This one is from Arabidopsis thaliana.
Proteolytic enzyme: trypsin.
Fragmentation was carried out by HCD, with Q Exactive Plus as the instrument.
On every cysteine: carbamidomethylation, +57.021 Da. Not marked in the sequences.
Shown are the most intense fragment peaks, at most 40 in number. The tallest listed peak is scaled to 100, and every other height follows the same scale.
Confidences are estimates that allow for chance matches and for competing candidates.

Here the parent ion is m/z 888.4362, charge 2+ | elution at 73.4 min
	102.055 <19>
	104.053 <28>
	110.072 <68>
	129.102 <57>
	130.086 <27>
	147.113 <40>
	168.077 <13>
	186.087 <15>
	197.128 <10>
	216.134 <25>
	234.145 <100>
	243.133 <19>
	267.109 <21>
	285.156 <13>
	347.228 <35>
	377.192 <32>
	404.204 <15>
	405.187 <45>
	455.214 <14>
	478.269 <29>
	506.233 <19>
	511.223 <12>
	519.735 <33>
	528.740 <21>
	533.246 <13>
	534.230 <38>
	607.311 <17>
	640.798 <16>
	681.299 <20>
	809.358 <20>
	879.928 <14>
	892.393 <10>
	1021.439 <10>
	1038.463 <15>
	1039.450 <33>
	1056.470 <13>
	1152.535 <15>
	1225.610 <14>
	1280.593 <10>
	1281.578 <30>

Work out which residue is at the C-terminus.
K = lysine.

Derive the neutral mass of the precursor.
First m/z − 1.00728, then × 2: 1774.858 Da.

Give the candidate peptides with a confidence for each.
  QGVHEFQTEIEMLSK (confidence 99%)

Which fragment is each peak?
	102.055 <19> imm. E
	104.053 <28> imm. M
	110.072 <68> imm. H
	129.102 <57> y1-H2O
	130.086 <27> y1-NH3
	147.113 <40> y1
	168.077 <13> b2-H2O
	186.087 <15> b2
	197.128 <10> none
	216.134 <25> y2-H2O
	234.145 <100> y2
	243.133 <19> internal EI
	267.109 <21> internal HE
	285.156 <13> b3
	347.228 <35> y3
	377.192 <32> none
	404.204 <15> b4-H2O
	405.187 <45> b4-NH3
	455.214 <14> b8-H2O^2
	478.269 <29> y4
	506.233 <19> none
	511.223 <12> none
	519.735 <33> b9-H2O^2
	528.740 <21> b9^2
	533.246 <13> b5-H2O
	534.230 <38> b5-NH3
	607.311 <17> y5
	640.798 <16> b11-H2O^2
	681.299 <20> b6-NH3
	809.358 <20> b7-NH3
	879.928 <14> prec-NH3^2
	892.393 <10> none
	1021.439 <10> none
	1038.463 <15> b9-H2O
	1039.450 <33> b9-NH3
	1056.470 <13> b9
	1152.535 <15> b10-NH3
	1225.610 <14> y10
	1280.593 <10> b11-H2O
	1281.578 <30> b11-NH3